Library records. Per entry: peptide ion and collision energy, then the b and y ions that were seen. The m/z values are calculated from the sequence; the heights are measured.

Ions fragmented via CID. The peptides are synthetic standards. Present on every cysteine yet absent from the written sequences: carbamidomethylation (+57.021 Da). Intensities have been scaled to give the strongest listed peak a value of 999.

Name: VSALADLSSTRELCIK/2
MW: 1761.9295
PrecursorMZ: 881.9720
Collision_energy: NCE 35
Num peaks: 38
258.145 26 b3
260.197 35 y2
371.229 110 b4
420.228 243 y3
442.266 99 b5
533.312 296 y4
551.299 47 b11(2+)
557.293 165 b6
603.829 273 y10(2+)
615.820 224 b12(2+)
661.343 205 y11(2+)
662.354 122 y5
670.377 145 b7
672.362 86 b13(2+)
696.861 242 y12(2+)
752.377 178 b14(2+)
753.403 361 y13(2+)
757.409 75 b8
788.922 556 y14(2+)
808.919 106 b15(2+)
818.455 316 y6
832.438 255 y15(2+)
844.441 54 b9
919.503 167 y7
945.489 13 b10
1006.535 527 y8
1093.567 999 y9
1101.590 229 b11
1206.651 979 y10
1230.632 539 b12
1321.678 416 y11
1343.717 727 b13
1392.715 478 y12
1503.747 312 b14
1505.799 87 y13
1576.836 4 y14
1616.831 326 b15
1663.868 5 y15

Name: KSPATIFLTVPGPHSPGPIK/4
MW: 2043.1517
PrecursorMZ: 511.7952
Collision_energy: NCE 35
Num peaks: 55
147.113 3 y1
157.097 1 b3(2+)
179.128 1 y3(2+)
216.134 1 b2
243.140 7 b5(2+)
245.810 1 y7(3+)
256.166 2 y5(2+)
260.197 8 y2
278.161 4 y8(3+)
297.168 4 y9(3+)
299.682 65 y6(2+)
313.187 4 b3
329.519 14 y10(3+)
357.250 8 y3
362.542 6 y11(3+)
368.211 5 y7(2+)
373.216 172 b7(2+)
384.224 14 b4
396.224 21 y12(3+)
414.271 3 y4
416.737 24 y8(2+)
429.758 224 b8(2+)
433.919 160 y13(3+)
445.248 20 y9(2+)
480.282 135 b9(2+)
482.942 739 y14(3+)
485.272 137 b5
493.775 558 y10(2+)
520.636 105 y15(3+)
529.816 97 b10(2+)
543.309 243 y11(2+)
554.319 17 y16(3+)
563.310 8 b17(3+)
577.998 7 y17(3+)
593.833 999 y12(2+)
595.661 29 b18(3+)
598.356 350 y6
606.853 3 b12(2+)
633.356 69 b19(3+)
639.359 17 y19(3+)
650.375 520 y13(2+)
655.379 2 b13(2+)
723.909 522 y14(2+)
735.415 1 y7
745.424 151 b7
767.425 1 b15(2+)
780.451 4 y15(2+)
832.468 7 y8
844.462 1 b17(2+)
858.508 15 b8
892.988 1 b18(2+)
915.020 1 y18(2+)
959.556 8 b9
986.542 7 y10
1058.625 2 b10

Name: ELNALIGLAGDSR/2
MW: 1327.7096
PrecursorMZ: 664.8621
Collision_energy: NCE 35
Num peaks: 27
243.134 10 b2
262.151 151 y2
338.175 1 y7(2+)
357.177 22 b3
377.178 58 y3
428.214 64 b4
434.199 405 y4
451.259 3 y9(2+)
486.777 4 y10(2+)
505.237 379 y5
541.298 199 b5
543.799 24 y11(2+)
600.341 8 y12(2+)
618.321 152 y6
654.382 349 b6
675.342 999 y7
711.404 74 b7
788.426 475 y8
824.488 163 b8
895.525 292 b9
901.510 160 y9
952.546 45 b10
972.547 53 y10
1067.573 48 b11
1086.590 55 y11
1154.605 13 b12
1199.674 1 y12

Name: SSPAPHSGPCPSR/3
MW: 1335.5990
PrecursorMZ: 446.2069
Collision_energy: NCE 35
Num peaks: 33
131.579 1 y2(2+)
175.071 83 b2
175.119 83 y1
260.121 1 y4(2+)
262.151 1 y2
272.124 1 b3
289.140 1 b6(2+)
308.647 14 y5(2+)
332.656 1 b7(2+)
343.161 12 b4
359.204 13 y3
361.167 1 b8(2+)
380.674 24 y7(2+)
409.693 1 b9(2+)
440.214 61 b5
449.203 3 y8(2+)
489.709 4 b10(2+)
497.730 43 y9(2+)
519.234 2 y4
533.248 28 y10(2+)
577.273 2 b6
581.751 999 b12(2+)
581.775 999 y11(2+)
616.287 8 y5
625.291 3 y12(2+)
664.305 1 b7
673.309 4 y6
721.326 1 b8
760.341 5 y7
897.400 1 y8
978.410 1 b10
994.452 1 y9
1065.489 1 y10

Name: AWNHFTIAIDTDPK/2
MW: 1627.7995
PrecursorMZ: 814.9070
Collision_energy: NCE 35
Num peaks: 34
244.166 221 y2
258.124 18 b2
359.193 21 y3
372.167 32 b3
380.198 3 y7(2+)
460.240 113 y4
471.235 1 b8(2+)
487.264 11 y9(2+)
509.226 35 b4
560.798 3 y10(2+)
575.267 82 y5
585.291 16 b10(2+)
629.327 128 y11(2+)
635.814 27 b11(2+)
656.294 144 b5
686.349 181 y12(2+)
688.351 78 y6
693.328 19 b12(2+)
741.854 67 b13(2+)
757.342 97 b6
759.388 136 y7
779.388 75 y13(2+)
870.426 90 b7
872.472 44 y8
941.463 83 b8
973.520 252 y9
1054.547 146 b9
1120.589 214 y10
1169.574 238 b10
1257.647 91 y11
1270.621 25 b11
1371.690 35 y12
1385.648 999 b12
1482.701 18 b13

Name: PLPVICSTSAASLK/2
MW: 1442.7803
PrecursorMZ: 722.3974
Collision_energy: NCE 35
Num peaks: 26
211.144 16 b2
308.197 6 b3
347.229 15 y3
407.265 23 b4
418.266 11 y4
489.303 10 y5
519.268 13 y10(2+)
520.349 35 b5
576.335 17 y6
617.329 999 y12(2+)
673.871 29 y13(2+)
677.383 20 y7
680.380 29 b6
764.415 59 y8
767.412 6 b7
868.460 15 b8
924.445 100 y9
955.492 5 b9
1026.529 12 b10
1037.530 87 y10
1097.566 13 b11
1136.598 11 y11
1184.598 9 b12
1233.651 183 y12
1297.682 9 b13
1346.735 2 y13

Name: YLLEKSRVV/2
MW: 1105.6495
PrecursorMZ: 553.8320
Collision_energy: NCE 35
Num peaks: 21
217.155 17 y2
277.155 407 b2
294.695 62 y5(2+)
324.192 22 b5(2+)
359.216 35 y6(2+)
367.708 17 b6(2+)
373.256 72 y3
390.239 89 b3
415.758 999 y7(2+)
445.758 384 b7(2+)
460.288 487 y4
472.300 400 y8(2+)
495.293 612 b8(2+)
519.281 119 b4
588.383 532 y5
647.376 37 b5
717.425 511 y6
734.408 28 b6
830.509 567 y7
890.509 24 b7
943.594 6 y8

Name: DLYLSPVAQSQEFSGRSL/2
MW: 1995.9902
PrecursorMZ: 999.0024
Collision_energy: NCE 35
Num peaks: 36
375.235 35 y3
392.182 153 b3
432.257 111 y4
505.266 97 b4
519.289 190 y5
592.298 241 b5
605.297 33 y11(2+)
666.357 224 y6
689.350 24 b6
703.357 196 y13(2+)
746.873 230 y14(2+)
788.419 148 b7
795.400 205 y7
803.415 187 y15(2+)
859.456 138 b8
884.947 315 y16(2+)
889.939 267 b16(2+)
923.458 144 y8
933.455 236 b17(2+)
941.489 98 y17(2+)
987.515 100 b9
1010.490 307 y9
1074.547 58 b10
1138.549 223 y10
1202.605 58 b11
1209.586 429 y11
1308.654 53 y12
1331.648 114 b12
1405.707 999 y13
1478.716 112 b13
1492.739 538 y14
1565.748 52 b14
1605.823 54 y15
1622.770 20 b15
1768.886 9 y16
1778.871 1 b16

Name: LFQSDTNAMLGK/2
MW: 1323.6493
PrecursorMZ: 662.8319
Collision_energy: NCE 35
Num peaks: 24
204.134 117 y2
261.160 164 b2
317.173 200 y6(2+)
317.218 200 y3
389.218 162 b3
425.210 9 y8(2+)
448.259 171 y4
476.250 78 b4
519.296 104 y5
532.756 999 y10(2+)
591.277 155 b5
606.290 259 y11(2+)
633.339 118 y6
692.325 46 b6
734.387 257 y7
806.368 45 b7
849.413 245 y8
877.405 78 b8
936.445 890 y9
1008.445 156 b9
1064.504 538 y10
1121.530 276 b10
1178.551 39 b11
1211.573 6 y11